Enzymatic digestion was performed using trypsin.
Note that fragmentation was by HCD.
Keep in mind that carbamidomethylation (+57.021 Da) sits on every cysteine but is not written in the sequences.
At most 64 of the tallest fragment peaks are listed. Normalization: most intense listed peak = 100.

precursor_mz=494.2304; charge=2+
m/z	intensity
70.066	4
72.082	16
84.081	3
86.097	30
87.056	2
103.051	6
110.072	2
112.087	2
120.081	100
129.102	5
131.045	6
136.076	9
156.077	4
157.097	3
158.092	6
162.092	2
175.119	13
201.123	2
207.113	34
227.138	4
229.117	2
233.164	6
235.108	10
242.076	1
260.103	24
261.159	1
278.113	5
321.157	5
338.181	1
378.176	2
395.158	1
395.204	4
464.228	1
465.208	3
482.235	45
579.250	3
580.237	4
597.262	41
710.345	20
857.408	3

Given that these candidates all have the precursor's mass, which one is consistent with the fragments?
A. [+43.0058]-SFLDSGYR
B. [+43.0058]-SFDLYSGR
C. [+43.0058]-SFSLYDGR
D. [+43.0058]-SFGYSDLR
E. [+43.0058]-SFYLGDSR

The answer is [+43.0058]-SFLDSGYR, option A. b and y ions matched: 9 for A, 6 for B, 5 for C, 5 for D and 5 for E.

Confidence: 0.99
Explained peaks: {"86.097": "imm L/I", "103.051": "a1+", "112.087": "imm R-NH3", "120.081": "imm F", "131.045": "b1+", "136.076": "imm Y", "158.092": "y1-NH3+", "175.119": "y1+", "201.123": "LD-CO internal", "229.117": "LD internal", "233.164": "FL-CO internal", "260.103": "b2-H2O+", "261.159": "FL internal", "278.113": "b2+", "321.157": "y2-NH3+", "338.181": "y2+", "378.176": "y3-NH3+", "395.204": "y3+", "464.228": "y4-H2O+", "465.208": "y4-NH3+", "482.235": "y4+", "579.250": "y5-H2O+", "580.237": "y5-NH3+", "597.262": "y5+", "710.345": "y6+", "857.408": "y7+"}